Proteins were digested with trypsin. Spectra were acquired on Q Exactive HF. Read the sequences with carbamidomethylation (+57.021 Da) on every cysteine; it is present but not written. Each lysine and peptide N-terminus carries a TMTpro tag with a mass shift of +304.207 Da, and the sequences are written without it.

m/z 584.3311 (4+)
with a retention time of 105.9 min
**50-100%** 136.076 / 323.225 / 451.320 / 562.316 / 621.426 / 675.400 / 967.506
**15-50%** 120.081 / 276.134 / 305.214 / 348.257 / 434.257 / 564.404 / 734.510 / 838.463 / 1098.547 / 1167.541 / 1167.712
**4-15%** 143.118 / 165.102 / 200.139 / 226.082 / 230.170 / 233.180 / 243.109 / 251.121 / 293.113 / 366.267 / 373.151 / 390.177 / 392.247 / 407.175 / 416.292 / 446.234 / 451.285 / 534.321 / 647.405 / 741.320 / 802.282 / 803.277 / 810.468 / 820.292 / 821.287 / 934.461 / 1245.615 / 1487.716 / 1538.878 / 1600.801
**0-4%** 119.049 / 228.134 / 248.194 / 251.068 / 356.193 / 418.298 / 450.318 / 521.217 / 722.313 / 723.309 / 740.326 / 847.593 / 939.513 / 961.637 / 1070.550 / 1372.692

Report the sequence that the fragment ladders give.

The 4+ precursor at m/z 584.3311 corresponds to a neutral mass of 2333.295 Da.

y series (read from the C-terminus; start 19.018, water plus a proton):
y1 451.320: +432.302 = K(+304.21)
y2 564.404: +113.084 = L/I
y3 621.426: +57.022 = G
y4 734.510: +113.084 = L/I
y5 847.593: +113.083 = L/I
y6 961.637: +114.044 = N
Final y -> MH+: 1372.67 = a gap (residues unknown)

Take a proton (1.007) as the start and read the b series from the N-terminus:
b1 434.257: +433.250 = E with the terminal +304.21
b2 562.316: +128.059 = Q
b3 675.400: +113.084 = L/I
b4 838.463: +163.063 = Y
b5 967.506: +129.043 = E
b6 1098.547: +131.041 = M
b7 1245.615: +147.068 = F
b9 1487.716: +242.101 = a gap that fits N + Q (order open)
b10 1600.801: +113.085 = L/I

From b 1245.615, y 961.637 and the neutral mass: 128.06 = Q

Matched peptide: EQLYEMFQNILGIK. Calculated mass: 2333.295 Da. Note that the steps do not separate L from I.

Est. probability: 0.99
Fragment matches: y1 at 451.320, y2 at 564.404, y3 at 621.426, y4 at 734.510, y5 at 847.593, y6 at 961.637, b1 at 434.257, b2 at 562.316, b3 at 675.400, b4 at 838.463, b5 at 967.506, b6 at 1098.547, b7 at 1245.615, b9 at 1487.716, b10 at 1600.801, a2 at 534.321, a3 at 647.405, a4 at 810.468, a5 at 939.513, a6 at 1070.550, NI-28 internal at 200.139, NI internal at 228.134, QN internal at 243.109, FQ internal at 276.134, YE internal at 293.113, QNI internal at 356.193, FQN internal at 390.177, MFQ internal at 407.175, MFQN internal at 521.217, imm F at 120.081, imm Y at 136.076, intact tag at 305.214